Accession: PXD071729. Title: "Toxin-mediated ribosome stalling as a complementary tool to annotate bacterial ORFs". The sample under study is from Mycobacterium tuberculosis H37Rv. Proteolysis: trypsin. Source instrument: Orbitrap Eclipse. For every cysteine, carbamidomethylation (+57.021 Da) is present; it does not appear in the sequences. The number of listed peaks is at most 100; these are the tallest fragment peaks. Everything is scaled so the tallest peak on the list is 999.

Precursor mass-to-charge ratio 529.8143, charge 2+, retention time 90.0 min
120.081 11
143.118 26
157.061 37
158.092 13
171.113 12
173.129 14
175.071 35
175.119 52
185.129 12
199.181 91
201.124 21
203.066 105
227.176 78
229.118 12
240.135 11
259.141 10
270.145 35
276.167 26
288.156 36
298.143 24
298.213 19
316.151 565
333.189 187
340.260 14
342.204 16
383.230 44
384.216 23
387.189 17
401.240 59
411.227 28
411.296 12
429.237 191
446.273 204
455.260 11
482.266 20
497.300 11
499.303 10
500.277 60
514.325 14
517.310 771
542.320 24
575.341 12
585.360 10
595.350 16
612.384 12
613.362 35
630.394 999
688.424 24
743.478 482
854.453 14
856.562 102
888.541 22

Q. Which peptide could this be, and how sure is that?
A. SDLLIALGTR, probability 99%

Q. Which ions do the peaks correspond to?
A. 143.12 = internal LG-CO, 158.09 = y1-NH3, 171.11 = internal LG, 175.07 = a2, 175.12 = y1, 185.13 = internal IA, 199.18 = internal LL-CO, 201.12 = internal DL-CO, 203.07 = b2, 227.18 = internal LL, 229.12 = internal DL, 259.14 = y2-NH3, 276.17 = y2, 288.16 = a3, 298.14 = b3-H2O, 298.21 = internal LIA, 316.15 = b3, 333.19 = y3, 340.26 = internal LLI, 342.20 = internal DLL, 401.24 = a4, 411.23 = b4-H2O, 411.30 = internal LLIA, 429.24 = b4, 446.27 = y4, 499.30 = y5-H2O, 514.33 = a5, 517.31 = y5, 542.32 = b5, 585.36 = a6, 595.35 = b6-H2O, 612.38 = y6-H2O, 613.36 = b6, 630.39 = y6, 743.48 = y7, 856.56 = y8

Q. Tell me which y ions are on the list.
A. y1, y2, y3, y4, y5, y6, y7 and y8.

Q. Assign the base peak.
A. For m/z 630.394, the assignment is y6: the last 6 residues (IALGTR), charge 1+.

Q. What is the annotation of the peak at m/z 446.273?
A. The peak at m/z 446.273 is assigned to y4, which represents the last 4 residues (LGTR), charge 1+.

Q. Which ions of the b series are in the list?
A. b2, b3, b4, b5 and b6.